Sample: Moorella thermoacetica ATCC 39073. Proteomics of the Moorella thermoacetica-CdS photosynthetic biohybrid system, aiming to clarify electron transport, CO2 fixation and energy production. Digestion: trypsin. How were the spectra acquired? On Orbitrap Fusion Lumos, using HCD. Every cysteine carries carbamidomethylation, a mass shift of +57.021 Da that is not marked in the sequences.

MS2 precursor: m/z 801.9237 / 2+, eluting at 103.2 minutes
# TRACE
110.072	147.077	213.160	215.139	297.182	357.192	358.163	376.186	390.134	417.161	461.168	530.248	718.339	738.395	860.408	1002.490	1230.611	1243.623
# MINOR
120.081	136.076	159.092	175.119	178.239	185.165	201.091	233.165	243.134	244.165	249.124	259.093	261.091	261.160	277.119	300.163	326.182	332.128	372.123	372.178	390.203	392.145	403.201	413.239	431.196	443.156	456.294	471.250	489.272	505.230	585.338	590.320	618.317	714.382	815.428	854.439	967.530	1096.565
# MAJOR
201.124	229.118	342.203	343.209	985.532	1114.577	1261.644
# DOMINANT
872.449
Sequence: DLIFEIGTEEIPAR
Assignment confidence: 99%
PTMs: none
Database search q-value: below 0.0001
Peak annotations: 120.081 F immonium, 175.119 y1, 201.124 a2, 215.139 EI-CO internal, 229.118 b2, 233.165 IF-CO internal, 243.134 EI internal, 249.124 FE-CO internal, 259.093 EE internal, 261.160 IF internal, 277.119 FE internal, 326.182 y3-NH3, 342.203 b3, 343.209 y3, 372.178 EEI internal, 390.203 IFE internal, 417.161 GTEE internal, 456.294 y4, 489.272 b4, 585.338 y5, 590.320 a5, 618.317 b5, 714.382 y6, 815.428 y7, 854.439 y8-H2O, 872.449 y8, 967.530 y9-H2O, 985.532 y9, 1096.565 y10-H2O, 1114.577 y10, 1261.644 y11